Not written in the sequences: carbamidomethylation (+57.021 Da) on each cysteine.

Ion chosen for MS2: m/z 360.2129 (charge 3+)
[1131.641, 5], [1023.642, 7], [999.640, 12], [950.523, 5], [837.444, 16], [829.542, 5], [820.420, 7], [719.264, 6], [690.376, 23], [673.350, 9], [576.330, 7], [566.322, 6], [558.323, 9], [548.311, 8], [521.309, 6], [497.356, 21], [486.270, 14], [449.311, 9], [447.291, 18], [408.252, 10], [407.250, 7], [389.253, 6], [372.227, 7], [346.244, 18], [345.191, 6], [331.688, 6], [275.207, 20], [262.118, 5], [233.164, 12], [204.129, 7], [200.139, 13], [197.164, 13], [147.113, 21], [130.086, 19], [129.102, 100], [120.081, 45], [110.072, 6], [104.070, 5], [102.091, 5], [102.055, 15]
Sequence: KLFNETAKK
How sure: 0.99
Molecular formula: C49H83N13O14 | Error: -1.3 ppm | Cleavages seen: 8 of 8 | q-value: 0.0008 | Protein: Small kinetochore-associated protein (KNSTRN, Q9Y448) | Protein's organism: Homo sapiens | Order not fixed by the main ion series: none
Assigned peaks:
- imm E, 102.055
- imm F, 120.081
- y1-H2O, 129.102
- y1-NH3, 130.086
- y1, 147.113
- internal AK, 200.139
- internal FN, 262.118
- y2, 275.207
- y3, 346.244
- b3-NH3, 372.227
- b3, 389.253
- y4, 447.291
- b4-NH3, 486.270
- y5-H2O, 558.323
- y5, 576.330
- y6-NH3, 673.350
- y6, 690.376
- y7-NH3, 820.420
- y7, 837.444
- y8, 950.523

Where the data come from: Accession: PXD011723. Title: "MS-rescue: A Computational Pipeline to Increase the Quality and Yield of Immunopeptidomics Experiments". This sample is of Homo sapiens origin. Sample conditions: strain: Jurkat; material: cells; health: T-cell acute lymphoblastic leukemia; treatment: lysis with sodium deoxycholate; dose: 0.25% (w/v); extract: HLA class I immunoprecipitation (W6/32); fraction: pooled odd fractions. Note that the peptides were measured with no protease digestion. Analysis was carried out on Orbitrap Fusion Lumos.